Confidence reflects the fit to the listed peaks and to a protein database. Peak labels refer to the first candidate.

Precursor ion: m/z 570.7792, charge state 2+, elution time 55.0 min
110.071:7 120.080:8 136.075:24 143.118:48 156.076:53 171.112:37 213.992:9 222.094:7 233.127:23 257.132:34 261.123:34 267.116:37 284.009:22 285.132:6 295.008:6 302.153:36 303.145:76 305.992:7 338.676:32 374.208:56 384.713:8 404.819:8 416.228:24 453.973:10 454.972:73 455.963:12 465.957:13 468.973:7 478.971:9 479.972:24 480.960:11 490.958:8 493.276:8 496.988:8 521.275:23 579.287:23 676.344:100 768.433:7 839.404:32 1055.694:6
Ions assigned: 110.071 is imm H | 120.080 is imm F | 136.075 is imm Y | 143.118 is a2 | 156.076 is y1 | 171.112 is b2 | 233.127 is internal YP-CO | 261.123 is internal YP | 285.132 is y2-H2O | 302.153 is b3 | 303.145 is y2 | 338.676 is y5++ | 374.208 is internal PYI | 416.228 is y3 | 521.275 is internal PYIF | 579.287 is y4 | 676.344 is y5 | 839.404 is y6
Top hit: GLMYPYIFH (very strong)
Formula: C57H77N11O12S
Mass error: -3.1 ppm
Explained intensity: 66%
Backbone bonds with an ion: 7 of 8
Precursor neutral mass: 1139.544 Da
Order not shown by the fragments: G1-L2

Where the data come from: In terms of species, the sample is from Homo sapiens. MS/MS fragmentation: HCD.